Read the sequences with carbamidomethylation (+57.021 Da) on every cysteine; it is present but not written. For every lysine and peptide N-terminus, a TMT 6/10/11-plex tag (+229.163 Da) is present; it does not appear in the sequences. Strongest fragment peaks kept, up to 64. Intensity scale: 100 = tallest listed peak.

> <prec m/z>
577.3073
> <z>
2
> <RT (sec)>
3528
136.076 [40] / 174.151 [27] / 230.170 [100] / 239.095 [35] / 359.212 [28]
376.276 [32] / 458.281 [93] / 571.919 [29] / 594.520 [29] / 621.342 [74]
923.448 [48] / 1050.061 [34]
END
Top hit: EVYMGNVL (prob. 98%)
PTMs: only the fixed ones
Molecular formula: C49[13C]4H85N10[15N]O15S
Monoisotopic mass: 1152.6052 Da
Intensity explained: 67%
Cleavages seen: 4 of 7
Protein's organism: Danio rerio
Neutral mass: 1152.600 Da
Residues the ladder does not order: M4-N6, V7-L8
Explained peaks:
m/z 230.17: whole tag
m/z 458.28: b2
m/z 621.34: b3
m/z 923.45: b6
m/z 136.08: Imm-Y
m/z 359.21: b1

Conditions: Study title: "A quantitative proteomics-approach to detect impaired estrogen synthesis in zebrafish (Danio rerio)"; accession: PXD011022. In terms of species, the sample is from Danio rerio. Experimental condition: material: testis; time: 21 days exposure. Protein digestion was performed with trypsin. MS/MS acquired on Q Exactive.